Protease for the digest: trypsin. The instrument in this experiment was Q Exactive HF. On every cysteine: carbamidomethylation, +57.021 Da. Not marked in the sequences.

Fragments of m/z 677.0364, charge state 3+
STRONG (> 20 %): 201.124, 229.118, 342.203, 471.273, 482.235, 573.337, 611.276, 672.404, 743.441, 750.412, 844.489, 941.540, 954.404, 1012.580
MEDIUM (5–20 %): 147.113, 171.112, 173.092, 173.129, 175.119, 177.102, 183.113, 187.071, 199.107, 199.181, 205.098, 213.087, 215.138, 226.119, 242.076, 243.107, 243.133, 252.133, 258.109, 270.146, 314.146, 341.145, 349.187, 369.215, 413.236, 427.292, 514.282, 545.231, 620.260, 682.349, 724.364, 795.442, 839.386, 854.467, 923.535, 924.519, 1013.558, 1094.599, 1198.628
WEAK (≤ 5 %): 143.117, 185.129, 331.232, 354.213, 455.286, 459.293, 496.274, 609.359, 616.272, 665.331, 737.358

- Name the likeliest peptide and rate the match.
  IDLIATGFGEAPTAVNQAIK (0.99)

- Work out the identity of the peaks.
  y(1) = 147.113, y(3) = 331.232, y(4) = 459.293, y(5) = 573.337, y(6) = 672.404, y(7) = 743.441, y(8) = 844.489, y(9) = 941.540, y(9)(2+) = 471.273, y(10) = 1012.580, b(2) = 229.118, b(3) = 342.203, b(4) = 455.286, y(9)-H2O = 923.535, y(9)-NH3 = 924.519, b(6)-H2O = 609.359, a(2) = 201.124, a(4) = 427.292, int AV-CO = 143.117, int AV = 171.112, int AT = 173.092, int GF-CO = 177.102, int IA = 185.129, int GE = 187.071, int PT = 199.107, int GF = 205.098, int NQ = 243.107, int APT-H2O = 252.133, int GEA = 258.109, int APT = 270.146, int NQA = 314.146, int PTAV = 369.215, int DLIA = 413.236
Likely co-fragmented peptide: LEDDFPDQLDDLESGYR, charge 3, m/z 676.30; its peaks: y(1) = 175.119, b(2) = 243.133, y(4) = 482.235, y(5) = 611.276, b(5) = 620.260, y(6) = 724.364, y(7) = 839.386